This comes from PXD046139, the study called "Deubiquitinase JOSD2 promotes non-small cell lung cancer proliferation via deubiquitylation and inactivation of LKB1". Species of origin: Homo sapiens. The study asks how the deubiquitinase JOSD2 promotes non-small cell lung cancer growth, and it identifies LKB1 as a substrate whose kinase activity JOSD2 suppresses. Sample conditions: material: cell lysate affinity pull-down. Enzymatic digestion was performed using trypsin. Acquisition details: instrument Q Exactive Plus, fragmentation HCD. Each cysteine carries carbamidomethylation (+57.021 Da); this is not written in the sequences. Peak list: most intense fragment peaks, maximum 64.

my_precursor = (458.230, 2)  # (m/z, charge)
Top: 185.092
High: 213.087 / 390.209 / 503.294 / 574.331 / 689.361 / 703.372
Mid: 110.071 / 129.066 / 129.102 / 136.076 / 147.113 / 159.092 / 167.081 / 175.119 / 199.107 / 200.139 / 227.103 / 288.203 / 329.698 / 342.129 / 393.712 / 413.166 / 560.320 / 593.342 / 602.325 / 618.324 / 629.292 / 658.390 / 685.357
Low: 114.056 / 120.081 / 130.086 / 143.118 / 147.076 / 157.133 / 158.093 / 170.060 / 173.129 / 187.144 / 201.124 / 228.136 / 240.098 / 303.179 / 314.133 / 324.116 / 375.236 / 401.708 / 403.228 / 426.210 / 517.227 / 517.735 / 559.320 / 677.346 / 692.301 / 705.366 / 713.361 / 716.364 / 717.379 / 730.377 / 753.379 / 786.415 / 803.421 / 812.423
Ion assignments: 175.119: y1; 303.179: y2; 390.209: y3; 503.294: y4; 574.331: y5; 703.372: y6; 213.087: b2; 342.129: b3; 413.166: b4; 158.093: y1-NH3; 685.357: y6-H2O; 324.116: b3-H2O; 114.056: a1; 185.092: a2; 314.133: a3; 173.129: int LS-CO; 201.124: int LS
Candidate: [Delta:H(2)C(2)]-DAEALSQR
ID confidence: probable
Modified residues: an acetaldehyde adduct on the N-terminus
Calculated monoisotopic mass: 914.4458 Da
Protein match: Myosin-10 (MYH10, P35580)
Location: 1400-1407
Taxon: Homo sapiens
Neutral mass: 914.445 Da